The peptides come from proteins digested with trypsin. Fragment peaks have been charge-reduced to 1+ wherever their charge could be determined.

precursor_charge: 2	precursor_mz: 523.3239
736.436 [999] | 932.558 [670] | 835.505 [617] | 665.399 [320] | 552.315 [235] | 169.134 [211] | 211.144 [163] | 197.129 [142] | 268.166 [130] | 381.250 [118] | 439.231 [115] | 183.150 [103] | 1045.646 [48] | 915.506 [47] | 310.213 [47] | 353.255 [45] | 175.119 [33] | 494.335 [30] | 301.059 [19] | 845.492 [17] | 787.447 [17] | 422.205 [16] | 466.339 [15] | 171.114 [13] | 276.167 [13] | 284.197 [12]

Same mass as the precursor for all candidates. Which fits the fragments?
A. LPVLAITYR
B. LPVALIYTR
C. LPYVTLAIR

Candidate B, LPVALIYTR.

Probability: 99%
Fragment assignments: 175.119 is y1; 276.167 is y2; 439.231 is y3; 552.315 is y4; 665.399 is y5; 736.436 is y6; 835.505 is y7; 932.558 is y8; 211.144 is b2; 310.213 is b3; 381.250 is b4; 494.335 is b5; 422.205 is y3-NH3; 183.150 is a2; 353.255 is a4; 466.339 is a5; 1045.646 is parent; 169.134 is PV-CO internal; 171.114 is VA internal; 197.129 is PV internal; 268.166 is PVA internal; 284.197 is VAL internal